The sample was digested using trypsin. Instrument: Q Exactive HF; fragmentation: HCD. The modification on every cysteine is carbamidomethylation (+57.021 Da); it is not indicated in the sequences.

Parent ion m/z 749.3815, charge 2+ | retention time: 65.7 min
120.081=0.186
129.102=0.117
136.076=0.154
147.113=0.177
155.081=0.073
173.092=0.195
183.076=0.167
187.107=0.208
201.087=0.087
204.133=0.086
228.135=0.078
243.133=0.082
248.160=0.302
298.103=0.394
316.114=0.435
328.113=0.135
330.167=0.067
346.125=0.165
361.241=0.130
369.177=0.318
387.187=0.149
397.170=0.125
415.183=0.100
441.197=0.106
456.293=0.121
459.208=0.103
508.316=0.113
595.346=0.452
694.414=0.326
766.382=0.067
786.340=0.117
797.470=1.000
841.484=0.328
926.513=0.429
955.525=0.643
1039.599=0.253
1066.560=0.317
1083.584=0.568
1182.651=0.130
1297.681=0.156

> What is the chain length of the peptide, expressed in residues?
13 residues long.

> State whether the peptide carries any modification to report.
No modifications to list.

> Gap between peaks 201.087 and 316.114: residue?
Measured gap 115.027 versus residue mass 115.027: a match to aspartate (D).

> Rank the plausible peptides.
EADVQNFVSFITK
Est. probability: 0.99

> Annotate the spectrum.
| m/z | ion |
|---|---|
| 147.113 | y1+ +K |
| 248.160 | y2+ +T |
| 361.241 | y3+ +I |
| 508.316 | y4+ +F |
| 595.346 | y5+ +S |
| 694.414 | y6+ +V |
| 841.484 | y7+ +F |
| 955.525 | y8+ +N |
| 1083.584 | y9+ +Q |
| 1182.651 | y10+ +V |
| 1297.681 | y11+ +D |
| 201.087 | b2+ +EA |
| 316.114 | b3+ +D |
| 415.183 | b4+ +V |
| 129.102 | y1-H2O+ |
| 1066.560 | y9-NH3+ |
| 183.076 | b2-H2O+ |
| 298.103 | b3-H2O+ |
| 397.170 | b4-H2O+ |
| 786.340 | b7-H2O+ |
| 173.092 | a2+ |
| 387.187 | a4+ |
| 187.107 | int VS |
| 228.135 | int VQ |
| 120.081 | F immonium |

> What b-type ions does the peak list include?
b2, b3 and b4.

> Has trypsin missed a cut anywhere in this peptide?
No.